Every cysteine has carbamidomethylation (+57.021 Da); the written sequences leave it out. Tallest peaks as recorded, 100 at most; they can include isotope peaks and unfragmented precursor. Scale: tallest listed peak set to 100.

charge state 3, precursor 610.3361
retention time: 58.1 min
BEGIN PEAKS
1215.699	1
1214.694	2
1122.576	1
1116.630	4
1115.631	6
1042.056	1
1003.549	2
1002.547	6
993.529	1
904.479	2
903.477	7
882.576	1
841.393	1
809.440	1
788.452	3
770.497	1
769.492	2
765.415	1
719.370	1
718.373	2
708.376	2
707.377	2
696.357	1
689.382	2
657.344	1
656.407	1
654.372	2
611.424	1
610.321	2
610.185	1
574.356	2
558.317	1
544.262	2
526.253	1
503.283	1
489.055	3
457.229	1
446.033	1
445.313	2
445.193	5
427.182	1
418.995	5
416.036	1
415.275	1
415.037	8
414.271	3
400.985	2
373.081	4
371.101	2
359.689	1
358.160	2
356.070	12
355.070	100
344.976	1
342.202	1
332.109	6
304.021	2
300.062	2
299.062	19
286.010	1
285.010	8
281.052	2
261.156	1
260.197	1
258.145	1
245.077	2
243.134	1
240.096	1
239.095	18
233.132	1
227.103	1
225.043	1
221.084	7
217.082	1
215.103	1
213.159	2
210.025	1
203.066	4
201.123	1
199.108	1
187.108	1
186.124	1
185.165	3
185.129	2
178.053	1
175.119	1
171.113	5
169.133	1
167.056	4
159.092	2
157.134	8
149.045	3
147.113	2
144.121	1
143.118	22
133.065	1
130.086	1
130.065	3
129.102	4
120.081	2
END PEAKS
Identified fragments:
147.113: y1
260.197: y2
445.313: y4
574.356: y5
689.382: y6
788.452: y7
903.477: y8
1002.547: y9
1115.631: y10
558.317: y10++
1214.694: y11
171.113: b2
258.145: b3
129.102: y1-H2O
130.086: y1-NH3
696.357: b7-H2O
809.440: b8-H2O
143.118: a2
144.121: a2 13C
904.479: y8 13C
1003.549: y9 13C
1116.630: y10 13C
1215.699: y11 13C
Rank 1: GLSDELVLVDVDEGKLK
Estimated confidence: near certain
Modifications: none
Formula: C80H137N19O29
Monoisotopic mass: 1827.9830 Da
Explained intensity: 21%
Cleavages seen: 12 of 16
Precursor neutral mass: 1827.986 Da

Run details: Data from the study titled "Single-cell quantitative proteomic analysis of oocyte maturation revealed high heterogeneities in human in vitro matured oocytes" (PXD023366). Species: Homo sapiens. Protein cleavage by trypsin. Setup: Q Exactive HF, HCD.